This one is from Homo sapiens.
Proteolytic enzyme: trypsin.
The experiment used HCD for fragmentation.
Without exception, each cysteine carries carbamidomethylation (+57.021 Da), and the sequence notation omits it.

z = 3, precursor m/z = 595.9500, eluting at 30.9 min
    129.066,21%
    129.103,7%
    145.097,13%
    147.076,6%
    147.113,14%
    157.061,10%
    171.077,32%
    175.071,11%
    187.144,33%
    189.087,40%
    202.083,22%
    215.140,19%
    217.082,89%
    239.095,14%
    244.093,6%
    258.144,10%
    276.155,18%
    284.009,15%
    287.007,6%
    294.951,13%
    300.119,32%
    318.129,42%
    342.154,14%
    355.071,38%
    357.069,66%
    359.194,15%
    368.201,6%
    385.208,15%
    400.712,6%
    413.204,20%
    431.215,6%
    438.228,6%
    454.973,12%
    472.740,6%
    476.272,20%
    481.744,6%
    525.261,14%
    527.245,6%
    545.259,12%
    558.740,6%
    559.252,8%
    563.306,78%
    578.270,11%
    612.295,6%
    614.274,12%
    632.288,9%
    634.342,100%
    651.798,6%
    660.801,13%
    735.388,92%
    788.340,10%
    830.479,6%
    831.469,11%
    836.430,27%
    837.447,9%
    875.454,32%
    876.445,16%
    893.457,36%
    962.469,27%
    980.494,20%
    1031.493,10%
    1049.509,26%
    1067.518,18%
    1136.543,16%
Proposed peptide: TDTLNSSSSGTTASSLEK
Match probability: 99%
Mods: none
Mass error: +0.3 ppm
Explained intensity: 72%
Precursor neutral mass: 1784.828 Da
Order not shown by the fragments: T1-D2, S15-L16
What each peak is: y1 = 147.11, y2 = 276.16, y4 = 476.27, y5 = 563.31, y6 = 634.34, y7 = 735.39, y7++ = 368.20, y8 = 836.43, y9 = 893.46, y10 = 980.49, y11 = 1067.52, b2 = 217.08, b3 = 318.13, b4 = 431.22, b5 = 545.26, b6 = 632.29, y1-H2O = 129.10, y2-H2O = 258.14, y7-H2O++ = 359.19, y9-H2O = 875.45, y9-H2O++ = 438.23, y10-H2O = 962.47, y10-H2O++ = 481.74, y11-H2O = 1049.51, y11-H2O++ = 525.26, y12-H2O = 1136.54, y13-H2O++ = 612.30, b3-H2O = 300.12, b4-H2O = 413.20, b5-H2O = 527.25, b6-H2O = 614.27, b8-H2O = 788.34, a2 = 189.09, internal SS-CO = 147.08, internal SS-H2O = 157.06, internal SS = 175.07, internal TL-CO = 187.14, internal NS = 202.08, internal TL = 215.14